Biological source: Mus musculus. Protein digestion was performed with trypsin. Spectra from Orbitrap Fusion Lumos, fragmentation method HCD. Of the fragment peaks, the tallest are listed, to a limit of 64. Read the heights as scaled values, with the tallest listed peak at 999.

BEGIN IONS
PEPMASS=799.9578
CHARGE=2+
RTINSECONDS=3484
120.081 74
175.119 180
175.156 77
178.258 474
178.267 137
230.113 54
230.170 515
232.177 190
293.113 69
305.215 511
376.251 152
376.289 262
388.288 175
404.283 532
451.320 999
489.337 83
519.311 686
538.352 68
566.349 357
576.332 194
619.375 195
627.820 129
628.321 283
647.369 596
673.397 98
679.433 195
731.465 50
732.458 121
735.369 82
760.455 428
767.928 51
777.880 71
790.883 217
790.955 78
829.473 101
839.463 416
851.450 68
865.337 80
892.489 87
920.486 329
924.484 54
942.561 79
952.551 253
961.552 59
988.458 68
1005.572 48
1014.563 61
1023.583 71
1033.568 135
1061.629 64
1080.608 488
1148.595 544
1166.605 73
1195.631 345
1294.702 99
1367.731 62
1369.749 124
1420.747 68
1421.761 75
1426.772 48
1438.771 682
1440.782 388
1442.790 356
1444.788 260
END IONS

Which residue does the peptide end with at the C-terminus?
K, lysine.

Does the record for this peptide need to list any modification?
Yes, as follows: a TMTpro tag on the N-terminus, carbamidomethylation on C6 and a TMTpro tag on K9.

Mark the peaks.
451.320 is y1+ +K(+304.21), 566.349 is y2+ +D, 679.433 is y3+ +L, 839.463 is y4+ +C(+57.02), 952.551 is y5+ +L, 1023.583 is y6+ +A, 1080.608 is y7+ +G, 1195.631 is y8+ +D, 404.283 is b1+ +(+304.21)-V, 519.311 is b2+ +D, 576.332 is b3+ +G, 647.369 is b4+ +A, 760.455 is b5+ +L, 920.486 is b6+ +C(+57.02), 1033.568 is b7+ +L, 1148.595 is b8+ +D, 1005.572 is y6-H2O+, 376.289 is a1+, 619.375 is a4+, 732.458 is a5+, 892.489 is a6+, 790.955 is precursor-H2O++, 305.215 is whole tag

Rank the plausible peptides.
1. (+304.21)-VDGALC(+57.02)LDK(+304.21) (99%)

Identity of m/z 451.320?
The ion y1+ accounts for m/z 451.320: the last residue (K), charge 1+.

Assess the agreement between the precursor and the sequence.
Calculation gives m/z 799.9570, hence an error of +1.0 ppm.